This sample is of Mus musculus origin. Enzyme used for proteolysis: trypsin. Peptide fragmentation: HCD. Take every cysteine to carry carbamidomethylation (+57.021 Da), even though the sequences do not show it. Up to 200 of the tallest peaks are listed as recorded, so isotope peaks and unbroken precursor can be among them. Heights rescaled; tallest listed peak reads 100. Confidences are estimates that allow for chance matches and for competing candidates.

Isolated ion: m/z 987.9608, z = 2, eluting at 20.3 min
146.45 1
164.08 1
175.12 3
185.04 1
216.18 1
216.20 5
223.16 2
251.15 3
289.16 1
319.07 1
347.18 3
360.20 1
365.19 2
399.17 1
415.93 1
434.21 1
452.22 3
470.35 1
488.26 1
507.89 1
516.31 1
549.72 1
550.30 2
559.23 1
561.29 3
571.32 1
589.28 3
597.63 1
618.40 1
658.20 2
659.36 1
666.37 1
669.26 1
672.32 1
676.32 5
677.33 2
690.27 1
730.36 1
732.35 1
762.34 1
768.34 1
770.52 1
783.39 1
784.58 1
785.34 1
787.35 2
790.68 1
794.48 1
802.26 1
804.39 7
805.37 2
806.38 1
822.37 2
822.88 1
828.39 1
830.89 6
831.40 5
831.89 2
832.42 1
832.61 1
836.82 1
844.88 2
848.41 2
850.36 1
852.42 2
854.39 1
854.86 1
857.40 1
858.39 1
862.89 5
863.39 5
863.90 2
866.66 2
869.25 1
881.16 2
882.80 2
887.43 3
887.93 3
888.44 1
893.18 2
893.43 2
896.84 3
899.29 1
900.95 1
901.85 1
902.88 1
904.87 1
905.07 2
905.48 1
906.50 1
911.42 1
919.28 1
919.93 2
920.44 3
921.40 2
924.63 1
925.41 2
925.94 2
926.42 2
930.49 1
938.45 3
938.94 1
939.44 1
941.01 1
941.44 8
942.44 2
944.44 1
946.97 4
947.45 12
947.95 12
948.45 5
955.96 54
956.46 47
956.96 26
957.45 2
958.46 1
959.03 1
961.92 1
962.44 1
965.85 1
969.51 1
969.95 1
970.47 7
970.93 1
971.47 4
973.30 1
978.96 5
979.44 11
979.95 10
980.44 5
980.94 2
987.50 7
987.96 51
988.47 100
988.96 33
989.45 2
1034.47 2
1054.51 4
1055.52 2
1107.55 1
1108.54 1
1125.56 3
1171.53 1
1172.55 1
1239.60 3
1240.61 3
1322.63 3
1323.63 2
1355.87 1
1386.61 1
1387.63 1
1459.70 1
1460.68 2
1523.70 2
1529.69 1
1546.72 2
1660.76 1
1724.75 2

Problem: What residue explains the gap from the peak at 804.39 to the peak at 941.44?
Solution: The difference is 137.05, which corresponds to histidine (H), residue mass 137.06.

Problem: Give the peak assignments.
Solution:
y1: 175.12
a2: 223.16
b2: 251.15
y2: 289.16
b3-H2O: 347.18
y3: 360.20
b3: 365.19
b4-H2O: 434.21
b4: 452.22
y4: 488.26
a5: 561.29
b5: 589.28
b6-CH4SO: 672.32
y6: 676.32
y6 isotope: 677.33
y13-CH4SO 2+: 730.36
y13 2+: 762.34
y7-NH3: 787.35
y7: 804.39
a7: 822.37
y15-CH4SO 2+: 830.89
y15-CH4SO 2+ isotope: 831.40
b7: 850.36
y15-NH3 2+: 854.39
b8-CH4SO: 857.40
y15 2+: 862.89
b8: 921.40
y8: 941.44
y8 isotope: 942.44
prec-CH4SO 2+: 955.96
prec-CH4SO 2+ isotope: 956.46
prec-CH4SO 2+ 2nd isotope: 956.96
prec-H2O 2+: 978.96
prec-NH3 2+: 979.44
prec-NH3 2+ isotope: 979.95
prec-NH3 2+ 2nd isotope: 980.44
prec-NH3 2+ 3rd isotope: 980.94
prec 2+: 987.96
prec 2+ isotope: 988.47
b9: 1034.47
y9: 1054.51
y9 isotope: 1055.52
b10-CH4SO: 1107.55
y10: 1125.56
b10: 1171.53
y11: 1239.60
y11 isotope: 1240.61
y13-CH4SO: 1459.70
y13: 1523.70
y14-CH4SO: 1546.72
y15: 1724.75

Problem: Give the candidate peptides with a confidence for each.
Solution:
* HLNSHM[+15.9949]NALHQGMQANR, probability 99%

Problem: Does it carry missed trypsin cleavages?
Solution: Missed cleavages: none.

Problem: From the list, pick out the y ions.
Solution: y1, y2, y3, y4, y6, y7, y8, y9, y10, y11, y13 and y15.